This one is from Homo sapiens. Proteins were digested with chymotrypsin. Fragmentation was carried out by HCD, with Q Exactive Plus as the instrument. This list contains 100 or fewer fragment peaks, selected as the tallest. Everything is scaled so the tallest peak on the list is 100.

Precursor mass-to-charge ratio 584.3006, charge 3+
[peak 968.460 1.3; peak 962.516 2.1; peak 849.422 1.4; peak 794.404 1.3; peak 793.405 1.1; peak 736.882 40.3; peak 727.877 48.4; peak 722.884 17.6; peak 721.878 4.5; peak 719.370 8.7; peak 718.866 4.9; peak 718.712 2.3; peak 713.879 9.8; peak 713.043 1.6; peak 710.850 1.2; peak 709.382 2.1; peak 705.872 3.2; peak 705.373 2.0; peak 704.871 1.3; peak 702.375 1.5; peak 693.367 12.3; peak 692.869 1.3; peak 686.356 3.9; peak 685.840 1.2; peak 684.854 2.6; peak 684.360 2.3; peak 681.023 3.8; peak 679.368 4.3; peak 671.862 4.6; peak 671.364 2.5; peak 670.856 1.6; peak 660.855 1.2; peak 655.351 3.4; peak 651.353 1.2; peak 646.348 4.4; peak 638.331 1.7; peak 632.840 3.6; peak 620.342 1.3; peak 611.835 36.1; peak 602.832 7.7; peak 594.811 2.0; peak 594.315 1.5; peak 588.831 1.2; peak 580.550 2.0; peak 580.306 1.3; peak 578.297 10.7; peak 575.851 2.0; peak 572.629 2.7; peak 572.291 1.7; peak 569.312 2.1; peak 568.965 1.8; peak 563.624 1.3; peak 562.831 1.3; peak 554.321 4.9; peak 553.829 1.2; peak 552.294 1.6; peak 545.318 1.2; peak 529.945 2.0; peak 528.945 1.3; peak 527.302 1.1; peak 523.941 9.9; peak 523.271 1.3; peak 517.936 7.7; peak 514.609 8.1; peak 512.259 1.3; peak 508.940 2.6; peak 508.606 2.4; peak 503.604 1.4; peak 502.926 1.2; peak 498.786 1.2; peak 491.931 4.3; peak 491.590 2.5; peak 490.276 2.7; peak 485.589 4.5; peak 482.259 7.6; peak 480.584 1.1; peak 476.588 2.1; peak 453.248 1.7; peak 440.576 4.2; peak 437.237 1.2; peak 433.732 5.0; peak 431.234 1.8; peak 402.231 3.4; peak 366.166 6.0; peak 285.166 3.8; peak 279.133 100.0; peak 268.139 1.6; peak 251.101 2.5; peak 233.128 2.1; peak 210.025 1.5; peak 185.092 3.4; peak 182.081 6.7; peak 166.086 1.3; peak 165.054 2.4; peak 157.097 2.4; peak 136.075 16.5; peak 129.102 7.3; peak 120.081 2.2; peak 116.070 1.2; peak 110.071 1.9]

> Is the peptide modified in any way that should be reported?
No, nothing to report.

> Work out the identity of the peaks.
182.081 [y1 +Y] | 279.133 [y2 +P] | 366.166 [y3 +S] | 285.166 [b2 +QR] | 433.732 [b7^2] | 490.276 [b8^2 +I] | 554.321 [b9^2 +K] | 611.835 [b10^2 +D] | 693.367 [b11^2 +Y] | 736.882 [b12^2 +S] | 268.139 [b2-NH3] | 552.294 [b4-NH3] | 962.516 [b8-NH3] | 545.318 [b9-H2O^2] | 602.832 [b10-H2O^2] | 684.360 [b11-H2O^2] | 684.854 [b11-NH3^2] | 727.877 [b12-H2O^2] | 578.297 [precursor-H2O^3] | 157.097 [int SP-CO] | 185.092 [int SP] | 251.101 [int YS] | 136.075 [imm. Y]

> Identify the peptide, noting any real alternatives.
{"QRQRPAEIKDYSPY": "99%"}

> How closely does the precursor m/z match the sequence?
The deviation from the calculated m/z of 584.3006 is +0.1 ppm.

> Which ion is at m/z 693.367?
Ion b11^2 is the peak at m/z 693.367: the first 11 residues (QRQRPAEIKDY), charge 2+.